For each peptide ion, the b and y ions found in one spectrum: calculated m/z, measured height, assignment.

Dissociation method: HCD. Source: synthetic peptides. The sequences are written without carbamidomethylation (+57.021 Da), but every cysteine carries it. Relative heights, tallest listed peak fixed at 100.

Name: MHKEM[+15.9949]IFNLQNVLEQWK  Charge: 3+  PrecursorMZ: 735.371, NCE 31
147.113/22 "y1"
269.107/40 "b2"
333.192/30 "y2"
337.143/2 "b5²⁺"
393.685/4 "b6²⁺"
397.202/4 "b3"
461.251/20 "y3"
467.220/12 "b7²⁺"
524.241/32 "b8²⁺"
580.783/28 "b9²⁺"
590.293/46 "y4"
644.812/16 "b10²⁺"
673.280/12 "b5"
701.834/20 "b11²⁺"
703.377/96 "y5"
751.368/8 "b12²⁺"
786.364/18 "b6"
802.446/42 "y6"
807.910/4 "b13²⁺"
916.489/100 "y7"
933.432/14 "b7"
968.503/4 "y15²⁺"
1029.500/8 "b16²⁺"
1044.547/46 "y8"
1047.475/18 "b8"
1157.631/20 "y9"
1160.559/10 "b9"
1271.674/18 "y10"

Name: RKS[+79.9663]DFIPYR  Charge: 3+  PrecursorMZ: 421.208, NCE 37
175.119/37 "y1"
218.121/8 "y3²⁺"
284.118/6 "b4²⁺"
285.203/8 "b2"
338.182/17 "y2"
435.235/100 "y3"
548.319/6 "y4"
567.229/8 "b4"
695.388/2 "y5"
714.297/3 "b5"

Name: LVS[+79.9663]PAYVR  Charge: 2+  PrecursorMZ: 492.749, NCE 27
175.119/8 "y1"
213.160/33 "b2"
274.187/7 "y2"
303.174/18 "y5²⁺"
380.158/25 "b3"
386.673/1 "y6²⁺"
436.207/6 "y7²⁺"
437.251/20 "y3"
508.288/22 "y4"
605.341/100 "y5"
772.339/51 "y6"
871.407/6 "y7"

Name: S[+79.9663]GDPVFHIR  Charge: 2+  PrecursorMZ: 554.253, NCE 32
175.119/14 "y1"
225.027/5 "b2"
286.669/3 "y4²⁺"
288.203/9 "y2"
336.203/3 "y5²⁺"
340.054/5 "b3"
384.729/100 "y6²⁺"
425.262/25 "y3"
442.243/2 "y7²⁺"
470.754/2 "y8²⁺"
572.330/69 "y4"
671.399/22 "y5"
768.452/69 "y6"

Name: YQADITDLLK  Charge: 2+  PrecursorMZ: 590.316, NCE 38
147.113/45 "y1"
260.197/47 "y2"
292.129/91 "b2"
363.166/9 "b3"
373.281/52 "y3"
478.193/4 "b4"
488.308/36 "y4"
589.356/67 "y5"
702.440/38 "y6"
807.352/3 "b7"
817.467/33 "y7"
888.504/100 "y8"
1016.562/6 "y9"

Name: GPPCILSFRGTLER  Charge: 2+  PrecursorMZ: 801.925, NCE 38
155.081/72 "b2"
175.119/100 "y1"
252.134/13 "b3"
304.162/5 "y2"
412.165/23 "b4"
417.246/3 "y3"
518.293/3 "y4"
525.249/13 "b5"
539.804/5 "y9²⁺"
575.315/24 "y5"
596.346/13 "y10²⁺"
638.333/5 "b6"
724.888/10 "y12²⁺"
773.414/19 "y13²⁺"
878.484/4 "y7"
965.516/4 "y8"
1028.535/7 "b9"
1078.600/3 "y9"
1428.730/19 "b13"
1448.768/7 "y12"

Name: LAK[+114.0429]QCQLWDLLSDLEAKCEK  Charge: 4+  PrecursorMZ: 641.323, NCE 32
147.113/15 "y1"
185.128/20 "b2"
422.211/15 "b6²⁺"
427.266/10 "b3"
436.186/14 "y3"
478.753/8 "b7²⁺"
540.255/38 "y9²⁺"
555.325/9 "b4"
564.281/11 "y4"
596.798/52 "y10²⁺"
635.318/15 "y5"
653.340/32 "y11²⁺"
710.853/100 "y12²⁺"
715.356/11 "b5"
764.361/17 "y6"
803.893/92 "y13²⁺"
843.414/29 "b6"
860.435/26 "y14²⁺"
877.445/16 "y7"
956.498/24 "b7"
992.472/22 "y8"
1079.504/70 "y9"
1192.588/27 "y10"

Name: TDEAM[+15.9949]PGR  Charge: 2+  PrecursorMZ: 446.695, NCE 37
175.119/63 "y1"
217.082/62 "b2"
232.140/4 "y2"
329.193/100 "y3"
346.124/5 "b3"
417.162/6 "b4"
476.229/19 "y4"
547.266/32 "y5"
676.308/27 "y6"
791.335/13 "y7"

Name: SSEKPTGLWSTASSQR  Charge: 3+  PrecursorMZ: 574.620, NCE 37
175.071/10 "b2"
175.119/25 "y1"
303.178/8 "y2"
304.114/4 "b3"
390.210/22 "y3"
400.711/1 "b8²⁺"
432.209/6 "b4"
477.242/98 "y4"
493.751/5 "b9²⁺"
518.265/1 "y9²⁺"
529.262/2 "b5"
537.267/2 "b10²⁺"
548.279/92 "y5"
630.309/3 "b6"
649.326/66 "y6"
687.331/23 "b7"
736.358/100 "y7"
800.415/55 "b8"
922.438/11 "y8"
986.494/4 "b9"
1290.644/1 "y12"

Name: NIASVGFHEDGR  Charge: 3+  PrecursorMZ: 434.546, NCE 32
175.119/12 "y1"
228.134/23 "b2"
232.140/100 "y2"
299.171/6 "b3"
307.138/82 "y5²⁺"
347.167/29 "y3"
380.672/19 "y6²⁺"
409.183/75 "y7²⁺"
458.717/36 "y8²⁺"
476.210/57 "y4"
502.233/33 "y9²⁺"
537.752/32 "y10²⁺"
613.269/59 "y5"
760.337/17 "y6"
817.359/66 "y7"
916.427/9 "y8"
1003.459/3 "y9"

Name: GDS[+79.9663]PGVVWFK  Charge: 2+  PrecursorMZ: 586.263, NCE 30
147.113/42 "y1"
173.056/10 "b2"
294.181/57 "y2"
340.054/39 "b3"
416.739/94 "y7²⁺"
480.261/70 "y3"
579.329/79 "y4"
678.397/61 "y5"
735.419/57 "y6"
832.472/100 "y7"